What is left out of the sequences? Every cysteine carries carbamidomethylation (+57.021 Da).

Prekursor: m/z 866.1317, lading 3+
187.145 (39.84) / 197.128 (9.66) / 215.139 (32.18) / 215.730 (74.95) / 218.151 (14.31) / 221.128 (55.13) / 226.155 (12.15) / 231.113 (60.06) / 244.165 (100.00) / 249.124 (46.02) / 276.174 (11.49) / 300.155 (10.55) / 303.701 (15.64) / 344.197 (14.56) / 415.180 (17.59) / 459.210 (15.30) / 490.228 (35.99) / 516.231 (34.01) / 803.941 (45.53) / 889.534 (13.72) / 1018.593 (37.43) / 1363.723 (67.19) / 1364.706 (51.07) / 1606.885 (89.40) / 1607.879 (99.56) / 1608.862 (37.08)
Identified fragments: 244.17 y2 +PK | 1018.59 y9 | 1606.89 y14 | 803.94 y14^2 | 249.12 b2 +FT | 226.16 y2-18 | 231.11 b2-18 | 344.20 b3-18 | 221.13 a2 | 187.15 internal-TI-28 | 197.13 internal-TI-18 | 215.14 internal-TI | 300.16 internal-ELG | 415.18 internal-DELG | 459.21 internal-ITDE | 490.23 internal-PTYQ | 1607.88 y14 M+1
Match: FTITDELGIPTYQVEGSIFKIPK
Confidence in the match: 0.60
Alternative assignments: something else - 0.40
Measured neutral mass: 2595.373 Da

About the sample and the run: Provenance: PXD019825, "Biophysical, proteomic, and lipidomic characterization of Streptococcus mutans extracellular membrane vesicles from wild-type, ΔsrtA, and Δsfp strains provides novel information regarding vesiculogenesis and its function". The sample derives from Streptococcus mutans serotype C. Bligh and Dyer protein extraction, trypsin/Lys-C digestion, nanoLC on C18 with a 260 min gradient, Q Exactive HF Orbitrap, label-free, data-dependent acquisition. Sample details: material: cytoplasmic membrane; medium: Terleckyj defined medium; genotype: srtA deletion. Digestion: trypsin. MS instrument: Q Exactive HF.